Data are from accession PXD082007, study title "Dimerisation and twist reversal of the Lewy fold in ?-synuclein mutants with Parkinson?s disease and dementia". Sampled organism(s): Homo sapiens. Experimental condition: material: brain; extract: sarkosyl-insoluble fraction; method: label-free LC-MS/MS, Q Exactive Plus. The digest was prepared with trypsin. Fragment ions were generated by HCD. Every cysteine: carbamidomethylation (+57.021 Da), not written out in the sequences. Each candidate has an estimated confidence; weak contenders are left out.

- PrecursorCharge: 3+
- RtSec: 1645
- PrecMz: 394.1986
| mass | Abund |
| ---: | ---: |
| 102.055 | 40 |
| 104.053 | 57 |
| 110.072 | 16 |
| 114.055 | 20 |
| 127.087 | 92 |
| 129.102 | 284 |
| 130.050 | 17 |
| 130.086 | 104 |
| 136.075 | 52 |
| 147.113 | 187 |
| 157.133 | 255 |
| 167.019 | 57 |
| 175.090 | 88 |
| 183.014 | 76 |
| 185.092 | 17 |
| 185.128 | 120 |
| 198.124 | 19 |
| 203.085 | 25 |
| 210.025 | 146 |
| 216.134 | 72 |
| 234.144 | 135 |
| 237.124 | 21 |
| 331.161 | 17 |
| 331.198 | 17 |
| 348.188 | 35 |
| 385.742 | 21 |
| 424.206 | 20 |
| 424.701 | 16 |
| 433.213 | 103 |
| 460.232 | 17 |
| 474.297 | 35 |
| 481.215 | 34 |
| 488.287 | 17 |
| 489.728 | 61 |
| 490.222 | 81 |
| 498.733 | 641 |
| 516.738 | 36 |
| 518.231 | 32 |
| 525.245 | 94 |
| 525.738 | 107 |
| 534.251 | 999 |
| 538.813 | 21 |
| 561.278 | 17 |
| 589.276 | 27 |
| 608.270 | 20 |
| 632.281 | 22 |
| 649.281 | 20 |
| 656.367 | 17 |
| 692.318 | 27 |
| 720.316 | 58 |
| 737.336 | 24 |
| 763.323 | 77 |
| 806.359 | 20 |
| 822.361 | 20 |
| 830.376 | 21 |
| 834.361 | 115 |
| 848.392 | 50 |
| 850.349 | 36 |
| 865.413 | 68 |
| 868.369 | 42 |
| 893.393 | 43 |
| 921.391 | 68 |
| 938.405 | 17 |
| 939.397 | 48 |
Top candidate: LAMTREMNSK, secure, 99%
PTMs: none | Calculated monoisotopic mass: 1179.5740 Da | Mass error: -0.0 ppm | Matched intensity: 72% | Bonds covered: 7 of 9 | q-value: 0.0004 | Source protein: Protein kinase C and casein kinase substrate in neurons protein 1 (PACSIN1, Q9BY11) | Protein positions: 169-178 | Species: Homo sapiens | Measured neutral mass: 1179.574 Da | Order not shown by the fragments: T4-R5, E6-M7
Annotated peaks:
147.11: y1
234.14: y2
348.19: y3
608.27: y5
865.41: y7
433.21: y7 2+
498.73: y8 2+
534.25: y9 2+
185.13: b2
129.10: y1-H2O
130.09: y1-NH3
216.13: y2-H2O
331.16: y3-NH3
848.39: y7-NH3
424.21: y7-H2O 2+
424.70: y7-NH3 2+
489.73: y8-H2O 2+
490.22: y8-NH3 2+
525.25: y9-H2O 2+
525.74: y9-NH3 2+
157.13: a2
175.09: internal AM-CO
203.09: internal AM
460.23: internal AMTR
102.06: Imm-E
104.05: Imm-M